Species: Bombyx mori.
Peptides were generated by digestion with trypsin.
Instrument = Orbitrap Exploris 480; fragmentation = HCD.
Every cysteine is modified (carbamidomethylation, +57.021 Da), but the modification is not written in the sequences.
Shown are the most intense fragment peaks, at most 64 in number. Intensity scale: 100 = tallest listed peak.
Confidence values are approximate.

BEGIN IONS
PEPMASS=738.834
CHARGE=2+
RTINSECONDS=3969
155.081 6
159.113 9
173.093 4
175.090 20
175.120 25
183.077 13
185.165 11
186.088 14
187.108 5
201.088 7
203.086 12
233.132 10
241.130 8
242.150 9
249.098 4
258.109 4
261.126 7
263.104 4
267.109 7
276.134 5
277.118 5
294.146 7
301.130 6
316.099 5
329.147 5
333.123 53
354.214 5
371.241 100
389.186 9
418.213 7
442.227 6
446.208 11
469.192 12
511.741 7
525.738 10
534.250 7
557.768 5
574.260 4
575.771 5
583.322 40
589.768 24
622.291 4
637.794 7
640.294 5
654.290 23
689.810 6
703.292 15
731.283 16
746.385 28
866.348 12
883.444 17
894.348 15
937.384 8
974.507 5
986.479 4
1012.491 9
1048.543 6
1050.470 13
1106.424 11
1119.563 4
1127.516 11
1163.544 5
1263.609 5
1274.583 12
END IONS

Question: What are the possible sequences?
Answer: AMFDEHYPDPVR 0.99

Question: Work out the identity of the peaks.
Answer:
371.241: y3
583.322: y5
746.385: y6
175.120: y1
175.090: a2
883.444: y7
731.283: b6
703.292: a6
894.348: b7
866.348: a7
203.086: b2
1274.583: y10
1127.516: y9
1106.424: b9
1012.491: y8
637.794: y10^2+
261.126: int. YP
267.109: int. EH
301.130: int. HY
442.227: y7^2+
354.214: y3-17
263.104: int. FD
249.098: int. EH-18